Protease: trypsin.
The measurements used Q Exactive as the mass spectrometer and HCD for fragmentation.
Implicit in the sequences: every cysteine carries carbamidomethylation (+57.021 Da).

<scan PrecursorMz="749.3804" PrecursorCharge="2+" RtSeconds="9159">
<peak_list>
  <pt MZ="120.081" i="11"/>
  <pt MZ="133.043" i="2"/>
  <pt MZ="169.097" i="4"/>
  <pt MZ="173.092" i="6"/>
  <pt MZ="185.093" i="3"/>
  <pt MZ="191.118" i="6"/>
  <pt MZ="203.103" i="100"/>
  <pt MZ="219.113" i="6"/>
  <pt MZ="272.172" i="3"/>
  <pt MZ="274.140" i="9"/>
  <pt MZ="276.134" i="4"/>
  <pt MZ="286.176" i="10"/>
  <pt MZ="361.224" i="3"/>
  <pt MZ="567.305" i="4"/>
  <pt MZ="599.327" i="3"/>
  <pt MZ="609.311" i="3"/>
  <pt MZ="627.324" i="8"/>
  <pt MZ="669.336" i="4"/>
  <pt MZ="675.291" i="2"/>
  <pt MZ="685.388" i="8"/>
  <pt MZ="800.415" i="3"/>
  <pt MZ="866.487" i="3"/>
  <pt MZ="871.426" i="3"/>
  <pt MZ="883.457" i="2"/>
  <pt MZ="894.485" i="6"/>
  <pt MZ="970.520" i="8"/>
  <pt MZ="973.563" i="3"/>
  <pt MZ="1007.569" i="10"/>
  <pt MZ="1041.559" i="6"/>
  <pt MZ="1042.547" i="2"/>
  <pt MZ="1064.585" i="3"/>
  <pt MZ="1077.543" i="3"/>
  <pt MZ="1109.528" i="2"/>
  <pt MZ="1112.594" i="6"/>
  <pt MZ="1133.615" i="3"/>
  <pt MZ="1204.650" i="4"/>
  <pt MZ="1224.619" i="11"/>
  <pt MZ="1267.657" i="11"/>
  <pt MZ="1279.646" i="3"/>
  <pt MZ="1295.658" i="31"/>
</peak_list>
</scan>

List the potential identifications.
  FAGITHPGLIGCAPS	very high

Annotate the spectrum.
y(2)+ +PS = 203.103; y(3)+ +A = 274.140; y(9)+ = 871.426; y(13)+ = 1279.646; b(2)+ +FA = 219.113; b(3)+ +G = 276.134; b(6)+ +ITH = 627.324; b(9)+ +PGL = 894.485; b(10)+ +I = 1007.569; b(11)+ +G = 1064.585; b(12)+ +C = 1224.619; b(13)+ +A = 1295.658; y(2)-H2O+ = 185.093; b(6)-H2O+ = 609.311; a(2)+ = 191.118; a(6)+ = 599.327; a(9)+ = 866.487; a(13)+ = 1267.657; int(AP) = 169.097; Imm-F = 120.081; Imm-C(cam) = 133.043

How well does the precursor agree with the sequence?
m/z (calc) = 749.3796; error = +1.1 ppm.

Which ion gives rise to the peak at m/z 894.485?
You are looking at b(9)+ at m/z 894.485, which corresponds to the first 9 residues (FAGITHPGL), charge 1+.